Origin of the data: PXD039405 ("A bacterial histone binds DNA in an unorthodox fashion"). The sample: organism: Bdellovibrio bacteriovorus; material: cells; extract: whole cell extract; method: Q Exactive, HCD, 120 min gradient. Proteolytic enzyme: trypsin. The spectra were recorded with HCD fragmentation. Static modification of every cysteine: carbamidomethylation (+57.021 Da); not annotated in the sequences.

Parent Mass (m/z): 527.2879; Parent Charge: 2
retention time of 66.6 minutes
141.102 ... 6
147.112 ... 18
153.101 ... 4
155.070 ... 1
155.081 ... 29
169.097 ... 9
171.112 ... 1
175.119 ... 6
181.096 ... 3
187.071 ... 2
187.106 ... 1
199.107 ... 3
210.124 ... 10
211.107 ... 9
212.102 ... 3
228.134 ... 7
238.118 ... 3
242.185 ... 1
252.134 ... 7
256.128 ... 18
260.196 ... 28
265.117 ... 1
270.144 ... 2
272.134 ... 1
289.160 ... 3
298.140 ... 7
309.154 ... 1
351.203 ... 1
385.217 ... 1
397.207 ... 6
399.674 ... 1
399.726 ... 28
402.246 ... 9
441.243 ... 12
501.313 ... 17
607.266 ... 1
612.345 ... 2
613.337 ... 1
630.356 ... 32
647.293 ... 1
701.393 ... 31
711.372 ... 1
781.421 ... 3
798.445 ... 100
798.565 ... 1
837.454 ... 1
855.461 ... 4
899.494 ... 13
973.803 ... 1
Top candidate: GPTPAEVLNR
Assignment confidence: firm
Modified residues: none
Chemical formula: C45H76N14O15
Error: -0.2 ppm
Neutral mass: 1052.561 Da
Peaks accounted for: y1 = 175.119, y2 = 289.160, y3 = 402.246, y4 = 501.313, y5 = 630.356, y6 = 701.393, y6++ = 351.203, y7 = 798.445, y7++ = 399.726, y8 = 899.494, b2 = 155.081, b3 = 256.128, y2-NH3 = 272.134, y3-NH3 = 385.217, y5-H2O = 612.345, y7-NH3 = 781.421, y8-H2O++ = 441.243, b3-H2O = 238.118, a3 = 228.134, int PA-CO = 141.102, int PA = 169.097, int PT-CO = 171.112, int PT-H2O = 181.096, int PT = 199.107, int TPA-H2O = 252.134, int TPA = 270.144, int PAE = 298.140, int PAEV = 397.207